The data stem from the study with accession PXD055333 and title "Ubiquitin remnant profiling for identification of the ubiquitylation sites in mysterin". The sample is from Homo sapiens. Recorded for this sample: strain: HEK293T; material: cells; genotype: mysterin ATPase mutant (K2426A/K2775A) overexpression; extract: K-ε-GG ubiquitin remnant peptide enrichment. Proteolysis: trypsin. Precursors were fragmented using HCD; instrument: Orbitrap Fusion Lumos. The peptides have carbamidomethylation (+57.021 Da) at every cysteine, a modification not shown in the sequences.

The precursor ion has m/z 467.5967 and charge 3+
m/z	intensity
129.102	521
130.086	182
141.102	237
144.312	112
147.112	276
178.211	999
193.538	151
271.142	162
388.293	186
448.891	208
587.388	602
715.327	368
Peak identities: y1+ +K at 147.112, y3+ +LK at 388.293, y5+ +AQ at 587.388, b5+ at 715.327, y1-H2O+ at 129.102, y1-NH3+ at 130.086
First choice: LK[GG]DDEVAQLKK - good
PTMs: a diglycine remnant of ubiquitin on K2
Theoretical neutral mass: 1399.7671 Da
Precursor error: +0.8 ppm
Matched intensity: 53%
Bond coverage: 4 of 10
Protein's organism: Homo sapiens
Measured neutral mass: 1399.768 Da
Residues whose order the peaks leave open: L1-E5, A7-Q8, L9-K10